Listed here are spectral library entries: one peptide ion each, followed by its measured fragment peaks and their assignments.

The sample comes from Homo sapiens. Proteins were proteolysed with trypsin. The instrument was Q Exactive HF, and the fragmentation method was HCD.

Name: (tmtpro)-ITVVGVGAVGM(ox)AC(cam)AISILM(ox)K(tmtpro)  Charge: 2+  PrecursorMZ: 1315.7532
177.142 Th / 5
178.138 Th / 5
230.171 Th / 21
232.177 Th / 6
233.181 Th / 13
305.215 Th / 29 "cleaved tag"
388.289 Th / 7
390.304 Th / 31 "a1"
417.296 Th / 4
418.299 Th / 91 "b1"
451.320 Th / 52 "y1"
475.321 Th / 6
501.337 Th / 9 "b2-H2O"
508.342 Th / 12
519.347 Th / 68 "b2"
534.358 Th / 29 "y2-CH4SO"
560.374 Th / 5
574.389 Th / 6
590.421 Th / 20 "a3"
598.356 Th / 25 "y2"
600.405 Th / 26 "b3-H2O"
617.414 Th / 5
618.416 Th / 94 "b3"
621.427 Th / 7
647.442 Th / 32 "y3-CH4SO"
673.456 Th / 5
689.490 Th / 11 "a4"
711.441 Th / 36 "y3"
716.482 Th / 5
717.484 Th / 100 "b4"
760.527 Th / 12 "y4-CH4SO"
774.506 Th / 64 "b5"
821.542 Th / 5
824.526 Th / 10 "y4"
845.580 Th / 16 "a6"
847.560 Th / 33 "y5-CH4SO"
873.575 Th / 61 "b6"
911.558 Th / 35 "y5"
930.597 Th / 27 "b7"
960.645 Th / 7 "y6-CH4SO"
999.120 Th / 13
1001.633 Th / 35 "b8"
1024.641 Th / 8 "y6"
1031.681 Th / 6 "y7-CH4SO"
1072.708 Th / 5 "a9"
1095.682 Th / 5 "y7"
1100.703 Th / 32 "b9"
1157.725 Th / 13 "b10"
1191.712 Th / 6 "y8-CH4SO"
1230.253 Th / 14
1251.756 Th / 16
1255.709 Th / 6 "y8"
1262.250 Th / 10
1267.252 Th / 6
1283.756 Th / 25 "precursor-CH4SO(2+)"
1402.811 Th / 10
1466.804 Th / 13 "y11-CH4SO"
1530.810 Th / 4 "y11"
1565.876 Th / 5 "y12-CH4SO"
1629.932 Th / 7
1693.934 Th / 10 "y14-CH4SO"
1786.020 Th / 6
1850.025 Th / 8 "y16-CH4SO"
2347.392 Th / 5
Estimated confidence: high